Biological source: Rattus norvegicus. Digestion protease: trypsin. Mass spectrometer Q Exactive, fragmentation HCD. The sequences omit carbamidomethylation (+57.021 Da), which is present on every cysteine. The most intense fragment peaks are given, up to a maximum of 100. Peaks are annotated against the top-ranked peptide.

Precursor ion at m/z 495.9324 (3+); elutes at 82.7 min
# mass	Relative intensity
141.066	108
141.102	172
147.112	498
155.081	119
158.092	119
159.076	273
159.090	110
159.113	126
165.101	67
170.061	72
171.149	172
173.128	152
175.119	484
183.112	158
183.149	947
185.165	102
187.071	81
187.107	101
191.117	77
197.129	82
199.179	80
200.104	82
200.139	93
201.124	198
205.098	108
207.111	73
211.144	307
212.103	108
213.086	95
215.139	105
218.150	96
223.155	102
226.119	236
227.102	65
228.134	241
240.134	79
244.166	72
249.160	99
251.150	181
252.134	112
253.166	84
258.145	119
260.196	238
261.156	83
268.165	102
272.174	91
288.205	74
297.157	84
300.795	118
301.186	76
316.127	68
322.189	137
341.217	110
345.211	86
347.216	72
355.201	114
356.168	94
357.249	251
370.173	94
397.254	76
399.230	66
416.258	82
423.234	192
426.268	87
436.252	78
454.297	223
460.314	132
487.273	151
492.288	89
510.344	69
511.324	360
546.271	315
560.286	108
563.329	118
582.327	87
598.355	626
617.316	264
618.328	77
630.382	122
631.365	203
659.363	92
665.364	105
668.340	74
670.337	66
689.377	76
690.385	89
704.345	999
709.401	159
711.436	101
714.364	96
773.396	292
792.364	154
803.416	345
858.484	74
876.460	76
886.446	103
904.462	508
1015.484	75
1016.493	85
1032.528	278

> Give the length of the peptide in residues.
Its length is 14 residues.

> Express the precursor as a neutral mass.
Neutral mass: 1484.775 Da; formula: (m/z − 1.00728) × 3.

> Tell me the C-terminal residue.
R, arginine.

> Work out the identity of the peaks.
{"y1": 175.12, "y2": 322.19, "y3": 423.23, "y4": 560.29, "y5": 617.32, "y6": 704.35, "y7": 803.42, "y8": 904.46, "y9": 1032.53, "b2": 211.14, "b3": 268.17, "b4": 355.20, "b6": 582.33, "y1-NH3": 158.09, "y8-H2O": 886.45, "y9-NH3": 1015.48, "b5-H2O": 436.25, "b7-H2O": 665.36, "a2": 183.15, "int LGS-H2O": 240.13, "int LGS": 258.15, "y9-NH3 13C": 1016.49}

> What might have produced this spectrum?
  PLGSVQTVSGHTFR (99%)

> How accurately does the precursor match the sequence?
Expected m/z 495.9318; deviation +1.2 ppm.